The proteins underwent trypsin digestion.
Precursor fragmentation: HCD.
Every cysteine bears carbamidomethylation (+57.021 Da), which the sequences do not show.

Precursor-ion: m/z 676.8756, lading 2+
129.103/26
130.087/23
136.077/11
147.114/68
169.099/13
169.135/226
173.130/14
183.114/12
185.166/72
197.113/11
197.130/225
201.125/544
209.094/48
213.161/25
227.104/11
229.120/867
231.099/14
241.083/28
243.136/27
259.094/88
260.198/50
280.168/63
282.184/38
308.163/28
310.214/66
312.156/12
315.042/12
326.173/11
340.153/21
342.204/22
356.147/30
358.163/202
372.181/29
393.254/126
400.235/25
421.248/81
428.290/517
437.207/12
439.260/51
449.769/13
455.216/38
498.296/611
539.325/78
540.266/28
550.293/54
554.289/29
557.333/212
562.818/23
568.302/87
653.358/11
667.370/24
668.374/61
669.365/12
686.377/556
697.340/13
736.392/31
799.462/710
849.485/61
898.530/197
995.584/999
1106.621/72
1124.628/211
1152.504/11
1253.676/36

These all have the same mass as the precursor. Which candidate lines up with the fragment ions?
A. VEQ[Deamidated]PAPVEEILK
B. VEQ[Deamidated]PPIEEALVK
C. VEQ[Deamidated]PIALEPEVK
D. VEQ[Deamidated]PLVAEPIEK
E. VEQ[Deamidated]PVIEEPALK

Which one? E, VEQ[Deamidated]PVIEEPALK.

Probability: 99%
Labelled peaks:
ion	m/z
y1-H2O	129.103
y1-NH3	130.087
y1	147.114
int. PA	169.099
int. PV-CO	169.135
int. VI-CO	185.166
int. PV	197.130
a2	201.125
int. VI	213.161
int. Q[Deamidated]P	227.104
b2	229.120
int. EQ[Deamidated]-CO	231.099
int. EQ[Deamidated]-H2O	241.083
int. IE	243.136
int. EQ[Deamidated]	259.094
y2	260.198
int. PAL	282.184
int. PVI	310.214
int. Q[Deamidated]PV	326.173
b3-H2O	340.153
int. VIE	342.204
int. EQ[Deamidated]P	356.147
b3	358.163
int. IEE	372.181
y7++	400.235
y4	428.290
b4-H2O	437.207
int. Q[Deamidated]PVI	439.260
y8++	449.769
b4	455.216
y9++	498.296
y5-H2O	539.325
b5	554.289
y5	557.333
y10++	562.818
int. PVIEE	568.302
b6	667.370
y6	686.377
y7	799.462
y8	898.530
y9	995.584
y10-H2O	1106.621
y10	1124.628
y11	1253.676